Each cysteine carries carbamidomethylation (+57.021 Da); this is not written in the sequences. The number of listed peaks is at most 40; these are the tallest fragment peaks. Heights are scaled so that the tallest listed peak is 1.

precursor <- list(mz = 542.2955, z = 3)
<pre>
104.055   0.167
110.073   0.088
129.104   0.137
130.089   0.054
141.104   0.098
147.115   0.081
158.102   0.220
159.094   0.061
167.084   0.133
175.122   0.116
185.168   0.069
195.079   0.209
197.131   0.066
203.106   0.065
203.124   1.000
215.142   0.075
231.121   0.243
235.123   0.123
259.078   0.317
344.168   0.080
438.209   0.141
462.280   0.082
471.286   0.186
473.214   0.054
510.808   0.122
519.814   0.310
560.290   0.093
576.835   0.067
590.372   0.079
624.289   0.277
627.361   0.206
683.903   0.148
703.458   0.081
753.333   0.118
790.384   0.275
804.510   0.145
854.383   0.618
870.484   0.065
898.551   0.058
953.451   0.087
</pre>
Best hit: [-17.0265]-QM[+15.9949]ITNPHTISSIKR - 0.99
Mods: cyclisation to pyroglutamate on the N-terminus and oxidation on M2; Calculated monoisotopic mass: 1623.8403 Da; Precursor error: +15.0 ppm; Cleavages seen: 9 of 13; Protein match: Chaperone protein DnaK (dnaK, A0A1D2KP24); Position in protein: 56-69; Order not shown by the fragments: Q1-M2, S10-K13
Peak identities: 104.055 is M immonium; 110.073 is H immonium; 175.122 is y1; 195.079 is b2-CH4SO; 259.078 is b2; 344.168 is a3; 462.280 is y8-H2O++; 471.286 is y8++; 473.214 is b4; 510.808 is y9-H2O++; 519.814 is y9++; 576.835 is y10++; 590.372 is y5; 627.361 is y11++; 683.903 is y12++; 703.458 is y6; 804.510 is y7

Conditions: Recorded for this sample: material: bacterial cells; medium: meat simulation medium; time: exponential growth phase. The protein sample was treated with trypsin for digestion. The instrument was Q Exactive HF-X, and the fragmentation method was HCD.